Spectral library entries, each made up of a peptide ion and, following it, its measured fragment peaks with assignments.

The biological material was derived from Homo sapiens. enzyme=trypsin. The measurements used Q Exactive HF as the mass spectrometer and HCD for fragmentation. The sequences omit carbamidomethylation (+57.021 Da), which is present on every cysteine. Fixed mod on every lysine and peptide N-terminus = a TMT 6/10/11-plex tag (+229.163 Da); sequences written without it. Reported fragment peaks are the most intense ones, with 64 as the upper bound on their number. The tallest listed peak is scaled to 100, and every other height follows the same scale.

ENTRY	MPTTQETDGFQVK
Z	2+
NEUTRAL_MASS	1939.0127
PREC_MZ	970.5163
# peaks
115.09 | 3.6
120.08 | 3.4 [F immonium]
132.15 | 2.6
138.06 | 5.9
143.08 | 8.4
171.11 | 2.2
173.15 | 5.4
175.16 | 2.2
176.16 | 4.6
176.17 | 3.4
183.11 | 2.3
186.15 | 5.9
187.14 | 3.1
188.16 | 5.0
188.17 | 2.5
199.11 | 2.4
201.12 | 2.1
226.12 | 18.7
229.17 | 2.8
230.11 | 3.4
230.17 | 100.0 [whole tag]
230.18 | 28.5
244.13 | 26.2
248.18 | 2.2
282.14 | 2.1
311.21 | 3.2
323.22 | 5.2
329.22 | 4.6
333.16 | 1.8 [int. GFQ]
333.22 | 28.3 [a1]
339.20 | 18.0
345.20 | 1.9
357.21 | 6.9
361.21 | 30.9 [b1]
376.28 | 24.3 [y1]
384.30 | 22.4
428.21 | 2.2 [int. PTTQ]
458.26 | 2.4 [b2]
475.34 | 11.4 [y2]
480.35 | 1.9
481.35 | 92.9
557.26 | 1.9 [int. PTTQE]
559.31 | 3.9 [b3]
586.38 | 2.6 [y3-NH3]
596.38 | 1.8
603.40 | 5.3 [y3]
612.39 | 4.9
613.39 | 8.1
614.39 | 8.9
660.36 | 4.2 [b4]
727.47 | 3.0
773.33 | 2.6
788.42 | 3.0 [b5]
807.49 | 13.3 [y5]
827.53 | 2.2
828.52 | 6.3
917.46 | 3.7 [b6]
922.52 | 3.8 [y6]
927.59 | 9.0
953.57 | 4.0
1023.57 | 5.0 [y7]
1133.54 | 4.4 [b8]
1152.61 | 2.6 [y8]
1579.82 | 3.4 [y12]
//
P(correct): 99%

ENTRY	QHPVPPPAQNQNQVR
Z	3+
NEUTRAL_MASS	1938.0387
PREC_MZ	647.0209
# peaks
110.07 | 9.7 [H immonium]
117.17 | 2.9
141.10 | 10.0 [int. PA-CO]
158.09 | 4.0 [y1-NH3]
167.12 | 9.4 [int. PP-CO]
169.10 | 7.2 [int. PA]
169.13 | 15.2
173.15 | 5.1
175.12 | 17.5 [y1]
185.13 | 3.2
195.11 | 8.7 [int. PP]
208.73 | 6.5
230.17 | 22.4 [whole tag]
234.15 | 7.0
235.12 | 7.5 [int. HP]
243.11 | 3.3 [int. QN]
247.20 | 5.6
248.15 | 5.6 [b2^2]
266.15 | 4.3 [int. PPA]
274.19 | 5.4 [y2]
288.18 | 4.6
296.67 | 3.0 [b3^2]
297.16 | 6.2 [int. PAQ]
316.18 | 6.3
330.23 | 17.6 [a1]
332.21 | 25.6
342.23 | 3.9
346.21 | 4.9 [b4^2]
358.23 | 54.1 [b1]
363.20 | 3.7 [int. PPPA]
394.21 | 3.4 [int. PPAQ]
411.20 | 3.0 [int. PAQN]
451.30 | 3.4
467.29 | 29.5 [a2]
477.28 | 4.5 [b2-H2O]
479.29 | 3.9
494.28 | 5.2
495.29 | 100.0 [b2]
499.26 | 3.4 [y4-NH3]
516.29 | 8.2 [y4]
516.32 | 3.0
519.26 | 7.1 [y9-NH3^2]
527.77 | 16.2 [y9^2]
539.26 | 3.2 [int. PAQNQ]
548.35 | 3.1
576.30 | 54.2 [y10^2]
592.34 | 21.3 [b3]
624.83 | 3.4 [y11^2]
627.32 | 2.9 [y5-NH3]
637.85 | 4.0
644.35 | 8.5 [y5]
663.41 | 32.5 [a4]
691.41 | 30.4 [b4]
741.36 | 5.1 [y6-NH3]
758.39 | 19.4 [y6]
869.42 | 5.7 [y7-NH3]
886.45 | 18.8 [y7]
940.46 | 3.1 [y8-NH3]
957.49 | 26.6 [y8]
1037.51 | 6.8 [y9-NH3]
1054.54 | 74.1 [y9]
1134.56 | 3.9 [y10-NH3]
1151.59 | 21.8 [y10]
1248.64 | 11.3 [y11]
//
P(correct): 99%

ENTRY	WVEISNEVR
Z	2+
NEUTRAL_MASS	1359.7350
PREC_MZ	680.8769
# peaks
110.07 | 14.7
112.09 | 4.8 [R-NH3 immonium]
115.09 | 5.2
116.07 | 5.5
120.08 | 8.2
136.08 | 4.9
142.10 | 7.1
158.09 | 14.3 [y1-NH3]
159.09 | 3.9 [W immonium]
172.07 | 6.0
173.15 | 9.2
175.12 | 47.4 [y1]
176.16 | 4.2
183.11 | 3.8 [int. IS-H2O]
186.15 | 10.7
188.16 | 6.0
188.17 | 3.5
201.12 | 5.1 [int. IS]
202.08 | 5.9 [int. SN]
208.70 | 4.9
229.12 | 6.3 [int. VE]
229.17 | 3.9
230.17 | 100.0 [whole tag]
230.18 | 21.3
244.09 | 4.4 [int. NE]
248.18 | 6.4
257.16 | 9.3 [y2-NH3]
259.10 | 4.2
262.13 | 3.7
274.19 | 50.3 [y2]
298.11 | 5.2
331.12 | 7.6 [int. SNE]
349.24 | 5.7
376.28 | 10.6
377.24 | 9.7
384.30 | 11.4
385.15 | 6.4
388.25 | 12.7 [a1]
416.25 | 27.6 [b1]
420.28 | 8.2
500.25 | 4.1 [y4-NH3]
512.36 | 5.7
515.32 | 17.9 [b2]
604.31 | 4.8 [y5]
611.42 | 7.2
616.37 | 5.1 [a3]
644.36 | 51.2 [b3]
711.49 | 4.0
717.39 | 17.0 [y6]
729.45 | 3.6 [a4]
757.45 | 15.6 [b4]
826.47 | 6.3 [b5-H2O]
844.48 | 11.9 [b5]
846.43 | 10.9 [y7]
940.51 | 4.1 [b6-H2O]
945.50 | 18.0 [y8]
958.52 | 10.0 [b6]
1059.57 | 4.1 [a7]
1087.56 | 9.5 [b7]
1131.58 | 11.2
1188.60 | 7.1
1202.62 | 12.5
1205.63 | 7.5
1206.62 | 35.3
//
P(correct): 99%

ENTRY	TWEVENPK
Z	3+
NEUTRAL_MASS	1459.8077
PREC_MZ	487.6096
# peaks
110.07 | 13.2
115.05 | 15.9
120.08 | 6.7
136.08 | 6.3
158.09 | 6.0
173.13 | 4.5
173.15 | 9.0
175.12 | 10.6
181.06 | 4.5
183.11 | 5.5
185.09 | 5.0
186.09 | 26.0
186.15 | 4.6
201.12 | 6.9
208.73 | 5.4
226.08 | 6.9
230.17 | 83.5 [whole tag]
230.18 | 14.5
237.17 | 22.6 [y2^2]
242.16 | 7.3
248.18 | 5.8
259.14 | 4.4
277.16 | 26.1
287.19 | 5.9
303.22 | 7.5 [a1]
315.26 | 4.1
331.22 | 27.7 [b1]
343.25 | 5.4
345.20 | 4.5
376.28 | 75.8 [y1]
384.30 | 10.7
386.26 | 4.3
388.24 | 4.8
445.27 | 13.5
458.28 | 38.6
472.33 | 4.1
473.33 | 82.1 [y2]
476.28 | 10.9
483.37 | 4.1
489.30 | 8.5 [a2]
489.36 | 11.1
499.29 | 5.1 [b2-H2O]
517.30 | 23.0 [b2]
555.33 | 8.2
575.35 | 7.7
576.39 | 9.4
582.43 | 4.4
587.37 | 5.4 [y3]
598.34 | 4.1
618.35 | 24.5 [a3]
626.37 | 6.9
645.34 | 4.5
646.34 | 100.0 [b3]
646.39 | 4.1
652.37 | 4.4
660.34 | 7.2
661.34 | 7.6
671.36 | 6.0
673.44 | 30.4
699.40 | 4.6
717.41 | 6.1 [a4]
745.41 | 19.5 [b4]
846.46 | 4.1 [a5]
874.45 | 9.5 [b5]
//
P(correct): 99%

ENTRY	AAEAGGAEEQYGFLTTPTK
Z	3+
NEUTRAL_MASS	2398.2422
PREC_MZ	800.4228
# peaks
110.07 | 6.1
120.08 | 39.8 [F immonium]
136.08 | 45.2 [Y immonium]
158.06 | 5.8
173.13 | 4.3
173.15 | 4.6
177.10 | 5.2
185.09 | 8.3
201.09 | 7.6 [int. AE]
201.12 | 4.5
208.11 | 5.1
227.08 | 21.3
230.17 | 37.0 [whole tag]
230.18 | 21.0
240.10 | 15.6 [int. EQ-H2O]
241.08 | 13.9 [int. EE-H2O]
245.09 | 16.6
247.11 | 4.6
258.11 | 10.4 [int. EQ]
259.09 | 11.3 [int. EE]
287.69 | 6.0 [y3^2]
301.21 | 8.0 [b1]
312.17 | 4.5
313.15 | 8.3
315.18 | 4.4
340.16 | 11.0
341.15 | 6.4
343.69 | 6.1
358.17 | 5.8
369.14 | 5.8
372.24 | 6.6 [b2]
376.28 | 35.7 [y1]
379.21 | 10.5
384.30 | 17.2
443.73 | 6.7
467.33 | 10.6
473.29 | 4.8 [a3]
477.32 | 19.0 [y2]
501.29 | 23.5 [b3]
554.40 | 7.3
572.32 | 17.2 [b4]
574.38 | 100.0 [y3]
581.38 | 13.4
629.35 | 19.8 [b5]
631.40 | 5.4
645.37 | 4.7
653.81 | 5.9
675.42 | 24.1 [y4]
686.37 | 63.4 [b6]
728.44 | 16.8
729.41 | 11.7 [a7]
757.40 | 60.4 [b7]
776.47 | 26.5 [y5]
858.45 | 7.6 [a8]
886.45 | 53.0 [b8]
889.56 | 10.0 [y6]
962.55 | 5.6
987.50 | 5.6 [a9]
1015.49 | 28.2 [b9]
1032.51 | 5.5
1049.58 | 6.1
1115.55 | 4.9 [a10]
1143.55 | 21.8 [b10]
1363.63 | 4.8 [b12]
//
P(correct): 99%